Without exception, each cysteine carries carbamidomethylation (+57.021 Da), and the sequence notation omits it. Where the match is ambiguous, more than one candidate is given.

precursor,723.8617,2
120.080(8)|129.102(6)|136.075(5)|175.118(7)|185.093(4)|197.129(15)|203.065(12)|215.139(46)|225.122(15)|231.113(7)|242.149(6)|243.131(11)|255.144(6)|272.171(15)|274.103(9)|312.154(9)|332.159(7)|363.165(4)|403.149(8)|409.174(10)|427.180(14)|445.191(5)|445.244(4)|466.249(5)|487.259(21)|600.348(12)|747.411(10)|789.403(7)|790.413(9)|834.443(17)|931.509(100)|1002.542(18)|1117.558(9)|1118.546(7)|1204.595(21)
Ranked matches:
* ELSDAPSFISQPR	0.99
Modifications: none
Chemical formula: C63H99N17O22
Precursor error: -4.3 ppm
Intensity explained: 61%
Cleavages seen: 10 of 12
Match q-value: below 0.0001
Neutral mass: 1445.709 Da
Labelled peaks: imm. F = 120.080, y1 = 175.118, int(PS) = 185.093, int(SD) = 203.065, a2 = 215.139, b2-H2O = 225.122, b2 = 243.131, y2-NH3 = 255.144, y2 = 272.171, int(SDA) = 274.103, b3-H2O = 312.154, int(PSF) = 332.159, b4-H2O = 427.180, b4 = 445.191, int(PSFI) = 445.244, y8^2 = 466.249, y4 = 487.259, y5 = 600.348, y6 = 747.411, y7 = 834.443, y9 = 1002.542, y10 = 1117.558, y11 = 1204.595

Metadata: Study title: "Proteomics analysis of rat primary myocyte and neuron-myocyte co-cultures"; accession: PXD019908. Source species: Rattus norvegicus. The peptides result from digestion with trypsin. Mass spectrometer used: Q Exactive.